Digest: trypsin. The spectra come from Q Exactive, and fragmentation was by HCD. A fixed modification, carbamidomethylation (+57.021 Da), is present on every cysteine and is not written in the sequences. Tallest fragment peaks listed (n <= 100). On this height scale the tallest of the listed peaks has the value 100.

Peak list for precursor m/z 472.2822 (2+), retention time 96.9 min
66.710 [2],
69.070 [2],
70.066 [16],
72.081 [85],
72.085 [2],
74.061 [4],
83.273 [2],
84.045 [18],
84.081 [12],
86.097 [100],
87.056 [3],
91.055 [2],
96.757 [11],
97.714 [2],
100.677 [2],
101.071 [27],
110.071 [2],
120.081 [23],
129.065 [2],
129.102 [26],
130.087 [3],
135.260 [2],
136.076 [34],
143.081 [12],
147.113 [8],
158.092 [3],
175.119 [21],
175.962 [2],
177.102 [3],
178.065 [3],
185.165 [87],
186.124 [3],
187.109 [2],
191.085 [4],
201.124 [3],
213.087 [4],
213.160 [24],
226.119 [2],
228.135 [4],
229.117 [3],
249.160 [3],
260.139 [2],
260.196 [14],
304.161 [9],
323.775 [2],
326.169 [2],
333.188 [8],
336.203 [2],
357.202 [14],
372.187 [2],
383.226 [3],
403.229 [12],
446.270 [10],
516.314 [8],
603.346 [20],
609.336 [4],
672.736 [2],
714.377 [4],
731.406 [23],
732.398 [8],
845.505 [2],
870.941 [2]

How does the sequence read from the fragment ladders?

The precursor, m/z 472.2822 with charge state 2+, has neutral mass 942.550 Da.

y ladder from the C-terminus, baseline water + proton = 19.018:
y1 175.119: +156.101 = R
y2 304.161: +129.042 = E
y3 403.229: +99.068 = V
y4 516.314: +113.085 = L/I
y5 603.346: +87.032 = S
y6 731.406: +128.060 = Q
Whole peptide (MH+) minus the last y ion: 212.15 = maybe L/I + V; order not shown

These singly charged ions give only part of the sequence: <212.15>QSLVER. Read L as L or I.

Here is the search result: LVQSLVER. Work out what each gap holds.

- LV: calculated 212.152, observed 212.15
Whole peptide: calculated 942.550 Da, measured 942.550.

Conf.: firm, 99%
Labelled peaks: 175.119 = y1, 304.161 = y2, 403.229 = y3, 516.314 = y4, 603.346 = y5, 731.406 = y6, 213.160 = b2, 158.092 = y1-NH3, 714.377 = y6-NH3, 357.202 = y6-H2O²⁺, 185.165 = a2, 201.124 = internal SL, 228.135 = internal VQ, 229.117 = internal VE, 72.081 = V immonium, 84.045 = E-H2O immonium, 86.097 = L/I immonium, 101.071 = Q immonium